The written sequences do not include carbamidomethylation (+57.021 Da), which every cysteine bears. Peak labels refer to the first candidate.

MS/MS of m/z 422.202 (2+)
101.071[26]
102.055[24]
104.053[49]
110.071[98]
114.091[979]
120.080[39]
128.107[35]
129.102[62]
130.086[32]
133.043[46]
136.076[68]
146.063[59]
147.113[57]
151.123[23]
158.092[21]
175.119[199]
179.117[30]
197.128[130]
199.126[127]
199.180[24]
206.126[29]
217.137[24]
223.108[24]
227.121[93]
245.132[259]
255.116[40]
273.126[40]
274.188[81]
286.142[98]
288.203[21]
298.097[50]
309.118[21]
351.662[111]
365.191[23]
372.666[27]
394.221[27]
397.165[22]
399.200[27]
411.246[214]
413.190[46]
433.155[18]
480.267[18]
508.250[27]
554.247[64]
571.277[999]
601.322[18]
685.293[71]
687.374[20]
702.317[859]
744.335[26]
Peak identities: 175.119 is y1; 274.188 is y2; 411.246 is y3; 571.277 is y4; 286.142 is y4^2+; 702.317 is y5; 351.662 is y5^2+; 273.126 is b2; 433.155 is b3; 158.092 is y1-NH3; 394.221 is y3-NH3; 554.247 is y4-NH3; 685.293 is y5-NH3; 255.116 is b2-H2O; 114.091 is a1; 245.132 is a2; 298.097 is internal CH; 397.165 is internal CHV; 104.053 is imm. M; 110.071 is imm. H; 133.043 is imm. C(cam)
Interpretation: [+42.0106]-VMCHVR (prob. 99%)
Formula: C34H58N12O9S2; Calculated mass: 842.3891 Da; Share of listed intensity explained: 79%; Cleavages seen: 5 of 5; Source protein: Aldehyde oxidase (AOX1, Q06278); Location: 796-801; Protein's organism: Homo sapiens; Precursor neutral mass: 842.389 Da; Order taken from the database: none

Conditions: The material is from Homo sapiens. The digesting enzyme was trypsin. The fragments were produced by HCD.